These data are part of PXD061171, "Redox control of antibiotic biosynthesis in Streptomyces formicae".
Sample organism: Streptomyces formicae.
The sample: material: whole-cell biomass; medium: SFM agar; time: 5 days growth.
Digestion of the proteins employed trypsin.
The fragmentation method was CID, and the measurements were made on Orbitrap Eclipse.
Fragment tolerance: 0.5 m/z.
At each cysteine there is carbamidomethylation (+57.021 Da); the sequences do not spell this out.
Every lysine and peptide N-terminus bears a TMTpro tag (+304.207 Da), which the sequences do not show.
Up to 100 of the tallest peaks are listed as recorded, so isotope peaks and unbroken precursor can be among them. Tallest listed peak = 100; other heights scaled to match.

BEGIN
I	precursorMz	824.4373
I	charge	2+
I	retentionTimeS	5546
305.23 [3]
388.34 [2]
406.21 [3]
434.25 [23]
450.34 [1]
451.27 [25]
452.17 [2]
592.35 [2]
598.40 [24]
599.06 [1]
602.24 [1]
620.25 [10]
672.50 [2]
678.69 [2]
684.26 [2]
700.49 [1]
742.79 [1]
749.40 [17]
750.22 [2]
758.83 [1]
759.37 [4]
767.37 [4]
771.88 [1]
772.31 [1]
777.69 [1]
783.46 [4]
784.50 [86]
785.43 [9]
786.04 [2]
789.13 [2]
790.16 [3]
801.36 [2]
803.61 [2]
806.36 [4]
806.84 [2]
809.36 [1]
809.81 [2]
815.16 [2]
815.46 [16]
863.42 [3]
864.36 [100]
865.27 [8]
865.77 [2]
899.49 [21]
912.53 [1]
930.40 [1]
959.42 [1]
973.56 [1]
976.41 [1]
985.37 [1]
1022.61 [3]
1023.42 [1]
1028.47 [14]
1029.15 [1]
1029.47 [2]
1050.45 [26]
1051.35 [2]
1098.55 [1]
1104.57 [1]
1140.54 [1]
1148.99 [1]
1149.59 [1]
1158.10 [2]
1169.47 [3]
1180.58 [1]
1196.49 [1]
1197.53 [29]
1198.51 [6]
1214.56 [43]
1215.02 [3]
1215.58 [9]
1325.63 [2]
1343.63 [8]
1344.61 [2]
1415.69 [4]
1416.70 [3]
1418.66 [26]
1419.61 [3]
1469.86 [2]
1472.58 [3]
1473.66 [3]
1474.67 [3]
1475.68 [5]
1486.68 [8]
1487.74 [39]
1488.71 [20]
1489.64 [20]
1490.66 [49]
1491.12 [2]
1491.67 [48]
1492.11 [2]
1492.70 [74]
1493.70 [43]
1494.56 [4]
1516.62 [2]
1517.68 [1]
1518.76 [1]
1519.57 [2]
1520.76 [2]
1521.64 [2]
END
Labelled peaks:
  406.21 a(1)+
  434.25 b(1)+
  451.27 y(1)+
  452.17 y(1)+ isotope
  592.35 a(2)+
  598.40 y(2)+
  620.25 b(2)+
  749.40 b(3)+
  750.22 b(3)+ isotope
  767.37 y(3)-NH3+
  784.50 y(3)+
  785.43 y(3)+ isotope
  815.46 prec-H2O++
  864.36 b(4)+
  865.27 b(4)+ isotope
  899.49 y(4)+
  1028.47 y(5)+
  1050.45 b(5)+
  1051.35 b(5)+ isotope
  1169.47 a(6)+
  1197.53 b(6)+
  1198.51 b(6)+ isotope
  1214.56 y(6)+
Proposed sequence: EWEDWFK
Confidence: confident
Modifications: only the fixed ones | Calculated mass: 1646.8590 Da | Protein match: Alpha/beta hydrolase fold (KY5_3572, A0A291Q9W6) | Observed mass: 1646.860 Da | Order taken from the database: none